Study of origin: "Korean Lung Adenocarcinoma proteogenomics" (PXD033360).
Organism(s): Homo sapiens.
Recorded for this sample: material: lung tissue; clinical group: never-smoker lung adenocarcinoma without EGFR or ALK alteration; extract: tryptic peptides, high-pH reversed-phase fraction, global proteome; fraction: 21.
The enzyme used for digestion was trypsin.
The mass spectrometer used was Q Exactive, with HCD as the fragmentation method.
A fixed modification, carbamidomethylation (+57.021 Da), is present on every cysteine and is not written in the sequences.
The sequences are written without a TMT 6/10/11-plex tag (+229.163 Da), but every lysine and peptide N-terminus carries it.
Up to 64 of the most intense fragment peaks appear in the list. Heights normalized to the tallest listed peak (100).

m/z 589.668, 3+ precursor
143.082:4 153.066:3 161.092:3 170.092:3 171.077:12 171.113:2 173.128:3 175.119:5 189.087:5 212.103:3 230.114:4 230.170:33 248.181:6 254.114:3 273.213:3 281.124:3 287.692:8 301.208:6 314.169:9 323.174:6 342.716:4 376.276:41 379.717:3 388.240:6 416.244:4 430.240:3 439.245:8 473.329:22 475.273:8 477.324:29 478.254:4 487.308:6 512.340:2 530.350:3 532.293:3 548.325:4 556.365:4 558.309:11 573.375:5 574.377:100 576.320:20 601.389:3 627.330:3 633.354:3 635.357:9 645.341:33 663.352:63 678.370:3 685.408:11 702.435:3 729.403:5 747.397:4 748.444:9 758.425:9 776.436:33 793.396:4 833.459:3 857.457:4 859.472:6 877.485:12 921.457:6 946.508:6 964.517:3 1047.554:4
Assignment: ASSTSLTSTQPTK [very high]
Mods: only the fixed ones
Monoisotopic mass: 1765.9827 Da
Species: Homo sapiens
Precursor neutral mass: 1765.982 Da
Peak labels: 161.092 -> internal ST-CO, 171.077 -> internal ST-H2O, 189.087 -> internal ST, 212.103 -> internal TQ-H2O, 230.114 -> internal TQ, 230.170 -> intact tag, 273.213 -> a1, 287.692 -> y3++, 301.208 -> b1, 342.716 -> y4-H2O++, 376.276 -> y1, 388.240 -> b2, 475.273 -> b3, 477.324 -> y2, 548.325 -> a4, 556.365 -> y3-H2O, 558.309 -> b4-H2O, 574.377 -> y3, 576.320 -> b4, 635.357 -> a5, 645.341 -> b5-H2O, 663.352 -> b5, 685.408 -> y4-NH3, 702.435 -> y4, 748.444 -> a6, 758.425 -> b6-H2O, 776.436 -> b6, 859.472 -> b7-H2O, 877.485 -> b7, 946.508 -> b8-H2O, 964.517 -> b8, 1047.554 -> b9-H2O